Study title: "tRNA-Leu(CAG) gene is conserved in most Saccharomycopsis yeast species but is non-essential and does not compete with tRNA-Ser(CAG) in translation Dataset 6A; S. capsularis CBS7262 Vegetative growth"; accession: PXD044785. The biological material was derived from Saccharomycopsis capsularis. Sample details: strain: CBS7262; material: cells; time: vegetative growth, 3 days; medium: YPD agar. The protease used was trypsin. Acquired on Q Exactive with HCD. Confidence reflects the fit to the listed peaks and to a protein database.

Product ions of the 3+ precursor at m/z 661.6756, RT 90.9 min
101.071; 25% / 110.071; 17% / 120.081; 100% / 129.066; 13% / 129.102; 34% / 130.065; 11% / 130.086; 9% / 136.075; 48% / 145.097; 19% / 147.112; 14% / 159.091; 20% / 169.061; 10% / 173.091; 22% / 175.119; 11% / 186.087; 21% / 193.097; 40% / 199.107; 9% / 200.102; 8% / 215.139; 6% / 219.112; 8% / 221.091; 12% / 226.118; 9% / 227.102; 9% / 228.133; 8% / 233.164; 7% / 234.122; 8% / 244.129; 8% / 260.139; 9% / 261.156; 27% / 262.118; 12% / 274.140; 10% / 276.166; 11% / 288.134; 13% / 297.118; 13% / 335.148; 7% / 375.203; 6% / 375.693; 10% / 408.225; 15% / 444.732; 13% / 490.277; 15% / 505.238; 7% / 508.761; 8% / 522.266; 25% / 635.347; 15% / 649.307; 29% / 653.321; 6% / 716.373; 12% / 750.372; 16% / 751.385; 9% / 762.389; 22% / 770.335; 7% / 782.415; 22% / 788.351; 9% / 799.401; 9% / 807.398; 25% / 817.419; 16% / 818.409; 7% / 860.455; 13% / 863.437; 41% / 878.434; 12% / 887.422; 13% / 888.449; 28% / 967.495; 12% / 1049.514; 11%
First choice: no peptide assigned
Precursor neutral mass: 1982.005 Da